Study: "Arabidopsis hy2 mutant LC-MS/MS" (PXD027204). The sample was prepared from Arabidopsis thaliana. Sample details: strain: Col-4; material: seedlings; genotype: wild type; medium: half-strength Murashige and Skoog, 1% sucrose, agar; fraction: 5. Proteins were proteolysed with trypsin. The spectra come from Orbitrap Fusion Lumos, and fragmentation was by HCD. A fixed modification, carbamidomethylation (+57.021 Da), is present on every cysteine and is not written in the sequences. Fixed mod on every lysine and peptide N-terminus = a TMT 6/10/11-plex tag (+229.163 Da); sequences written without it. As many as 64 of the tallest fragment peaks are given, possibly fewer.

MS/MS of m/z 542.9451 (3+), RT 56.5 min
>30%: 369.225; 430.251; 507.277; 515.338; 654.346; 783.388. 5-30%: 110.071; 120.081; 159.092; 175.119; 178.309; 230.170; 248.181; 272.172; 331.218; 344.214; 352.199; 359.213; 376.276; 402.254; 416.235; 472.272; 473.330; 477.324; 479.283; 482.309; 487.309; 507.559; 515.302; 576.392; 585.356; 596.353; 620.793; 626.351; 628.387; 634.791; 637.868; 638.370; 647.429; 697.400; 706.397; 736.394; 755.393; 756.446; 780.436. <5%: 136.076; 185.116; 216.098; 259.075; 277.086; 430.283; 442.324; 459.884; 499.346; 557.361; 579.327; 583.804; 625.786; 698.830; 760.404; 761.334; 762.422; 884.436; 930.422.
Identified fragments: 369.23 (y3), 507.28 (b3), 654.35 (b4), 783.39 (b5), 120.08 (imm(F)), 230.17 (whole tag), 697.40 (y6), 482.31 (y4), 596.35 (y5), 175.12 (y1), 479.28 (a3), 626.35 (a4), 352.20 (y3-NH3), 755.39 (a5), 272.17 (y2), 344.21 (b2), 780.44 (y7-CH4SO), 185.12 (y3^2+), 136.08 (imm(Y)), 579.33 (y5-NH3), 930.42 (b6)
Leading candidate: GGYFEM[Oxidation]TNLPPR, 70%; alternatively GGYFEM[Oxidation]TNIPPR, 30%
The I/L forms fit the peaks equally well.
Neutral mass: 1625.813 Da